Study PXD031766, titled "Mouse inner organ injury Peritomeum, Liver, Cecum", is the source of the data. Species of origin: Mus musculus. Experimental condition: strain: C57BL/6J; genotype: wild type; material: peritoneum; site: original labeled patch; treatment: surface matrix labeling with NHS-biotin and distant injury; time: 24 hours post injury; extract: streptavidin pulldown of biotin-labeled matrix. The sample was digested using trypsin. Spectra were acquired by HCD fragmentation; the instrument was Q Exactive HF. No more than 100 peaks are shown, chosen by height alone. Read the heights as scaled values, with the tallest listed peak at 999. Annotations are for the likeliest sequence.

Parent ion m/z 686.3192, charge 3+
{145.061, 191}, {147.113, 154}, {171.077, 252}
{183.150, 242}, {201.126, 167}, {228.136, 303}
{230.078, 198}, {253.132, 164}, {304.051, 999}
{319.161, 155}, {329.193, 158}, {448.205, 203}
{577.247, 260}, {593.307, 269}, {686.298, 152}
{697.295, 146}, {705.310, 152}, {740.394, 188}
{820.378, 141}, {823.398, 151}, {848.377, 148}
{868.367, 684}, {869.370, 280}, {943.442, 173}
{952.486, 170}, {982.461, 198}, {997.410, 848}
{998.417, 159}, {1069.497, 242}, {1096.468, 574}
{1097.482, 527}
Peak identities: 147.113 = y1; 319.161 = y3; 448.205 = y4; 577.247 = y5; 705.310 = y6; 868.367 = y7; 997.410 = y8; 1096.468 = y9; 230.078 = b3; 848.377 = b9; 943.442 = b10-H2O; 145.061 = a2; 869.370 = y7 13C; 998.417 = y8 13C
Call: DGGSPITGYLVEYQEEGDK - near certain, 99%
Modifications: none | Formula: C89H133N21O35 | Calculated mass: 2055.9273 Da | Matched intensity: 48% | Bond coverage: 10 of 18 | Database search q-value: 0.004 | From protein: Titin (Ttn, A2ASS6) | Protein positions: 19225-19243 | Organism: Mus musculus | Measured neutral mass: 2055.936 Da | Order not shown by the fragments: D1-G3, S4-Y9, G17-D18